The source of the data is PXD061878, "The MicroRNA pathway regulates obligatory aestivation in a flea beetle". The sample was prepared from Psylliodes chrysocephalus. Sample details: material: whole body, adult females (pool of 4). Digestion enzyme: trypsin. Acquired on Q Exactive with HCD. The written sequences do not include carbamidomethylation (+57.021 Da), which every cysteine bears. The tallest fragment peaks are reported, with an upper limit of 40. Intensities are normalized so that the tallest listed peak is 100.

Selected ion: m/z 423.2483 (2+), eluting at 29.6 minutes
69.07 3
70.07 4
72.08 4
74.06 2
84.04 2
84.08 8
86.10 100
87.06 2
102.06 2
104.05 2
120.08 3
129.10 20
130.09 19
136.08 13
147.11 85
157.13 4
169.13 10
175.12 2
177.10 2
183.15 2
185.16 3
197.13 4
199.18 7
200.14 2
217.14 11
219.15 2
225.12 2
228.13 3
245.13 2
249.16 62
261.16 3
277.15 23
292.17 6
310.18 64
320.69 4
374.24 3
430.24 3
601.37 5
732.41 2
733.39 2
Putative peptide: IMNILNK - very high
PTMs: none; Theoretical neutral mass: 844.4841 Da; Precursor mass error: -2.4 ppm; Matched intensity: 53%; Backbone bonds with an ion: 5 of 6; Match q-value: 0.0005; Protein match: RRM domain-containing protein (PSYICH_LOCUS3988, A0A9P0CMB6); Protein positions: 430-436; Organism: Psylliodes chrysocephalus; Measured neutral mass: 844.482 Da; Order not fixed by the main ion series: N3-I4
Assignments:
147.11: y1
261.16: y2
374.24: y3
601.37: y5
732.41: y6
245.13: b2
129.10: y1-H2O
130.09: y1-NH3
217.14: a2
200.14: internal NI-CO
228.13: internal NI
84.08: immonium K-NH3
86.10: immonium L/I
87.06: immonium N
104.05: immonium M